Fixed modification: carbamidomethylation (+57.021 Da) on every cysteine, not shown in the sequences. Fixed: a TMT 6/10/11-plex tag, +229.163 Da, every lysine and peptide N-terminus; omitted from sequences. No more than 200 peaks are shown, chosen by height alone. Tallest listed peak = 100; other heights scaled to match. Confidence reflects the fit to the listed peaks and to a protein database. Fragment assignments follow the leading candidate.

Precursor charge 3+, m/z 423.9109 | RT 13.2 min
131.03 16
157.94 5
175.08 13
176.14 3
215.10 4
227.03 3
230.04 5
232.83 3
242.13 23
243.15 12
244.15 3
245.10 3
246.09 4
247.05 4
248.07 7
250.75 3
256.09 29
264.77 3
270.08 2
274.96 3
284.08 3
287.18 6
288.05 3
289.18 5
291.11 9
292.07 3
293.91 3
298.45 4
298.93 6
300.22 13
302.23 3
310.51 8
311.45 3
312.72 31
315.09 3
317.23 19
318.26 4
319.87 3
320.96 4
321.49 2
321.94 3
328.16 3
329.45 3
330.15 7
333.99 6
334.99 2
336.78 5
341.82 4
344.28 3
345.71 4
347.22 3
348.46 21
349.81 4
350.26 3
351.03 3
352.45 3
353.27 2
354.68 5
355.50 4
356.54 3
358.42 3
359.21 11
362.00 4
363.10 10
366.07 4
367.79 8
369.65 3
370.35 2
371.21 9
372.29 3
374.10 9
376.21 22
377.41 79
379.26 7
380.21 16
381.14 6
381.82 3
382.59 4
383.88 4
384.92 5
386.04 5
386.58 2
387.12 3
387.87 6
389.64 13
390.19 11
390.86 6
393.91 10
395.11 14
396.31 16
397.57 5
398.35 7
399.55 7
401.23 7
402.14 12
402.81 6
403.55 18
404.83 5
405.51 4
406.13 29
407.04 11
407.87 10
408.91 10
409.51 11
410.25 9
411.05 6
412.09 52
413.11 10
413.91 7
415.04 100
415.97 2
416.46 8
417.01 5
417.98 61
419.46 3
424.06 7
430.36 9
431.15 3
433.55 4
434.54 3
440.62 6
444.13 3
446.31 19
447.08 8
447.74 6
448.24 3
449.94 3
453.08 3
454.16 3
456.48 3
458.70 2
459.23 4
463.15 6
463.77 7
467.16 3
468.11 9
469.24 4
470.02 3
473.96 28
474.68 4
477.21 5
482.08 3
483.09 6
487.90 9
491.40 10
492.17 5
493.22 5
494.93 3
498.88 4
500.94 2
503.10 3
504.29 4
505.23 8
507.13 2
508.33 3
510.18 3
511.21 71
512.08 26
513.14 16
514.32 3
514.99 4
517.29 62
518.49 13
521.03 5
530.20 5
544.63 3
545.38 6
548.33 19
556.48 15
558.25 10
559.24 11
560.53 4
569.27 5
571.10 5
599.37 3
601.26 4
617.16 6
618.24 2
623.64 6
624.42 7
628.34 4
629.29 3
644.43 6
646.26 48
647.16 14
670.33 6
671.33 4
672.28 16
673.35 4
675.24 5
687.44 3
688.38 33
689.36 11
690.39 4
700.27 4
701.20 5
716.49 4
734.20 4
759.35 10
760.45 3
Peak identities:
175.08  y1 +R
317.23  y3 +AA
430.36  y4 +L
517.29  y5 +S
646.26  y6 +E
759.35  y7 +L
380.21  y7^2
287.18  b1 +G
374.10  b2 +S
511.21  b3 +H
256.09  b3^2
312.72  b4^2 +L
377.41  b5^2 +E
548.33  b9^2
412.09  y4-H2O or b6-H2O^2
417.98  precursor-H2O^3
512.08  b3+i
647.16  y6+i
760.45  y7+i
Peptide candidates:
- GSHLESLAAR (almost certain)
PTMs: only the fixed ones
Theoretical neutral mass: 1268.7040 Da
Precursor mass error: +5.4 ppm
Backbone bonds with an ion: 8 of 9
Precursor neutral mass: 1268.711 Da
Order not fixed by the main ion series: none

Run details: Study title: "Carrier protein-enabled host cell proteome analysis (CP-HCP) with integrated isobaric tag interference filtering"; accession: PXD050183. The sample analysed here came from Escherichia coli. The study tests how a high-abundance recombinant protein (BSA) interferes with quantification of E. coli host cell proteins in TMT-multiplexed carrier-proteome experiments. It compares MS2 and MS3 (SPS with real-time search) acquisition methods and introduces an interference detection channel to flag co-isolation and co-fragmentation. Sample details: strain: DH5-alpha; material: cell lysate digest; medium: LB broth. Enzyme: trypsin. Instrument used: Orbitrap Fusion. Fragmentation used: CID. Fragment masses are of low resolution, good to about 0.5 m/z.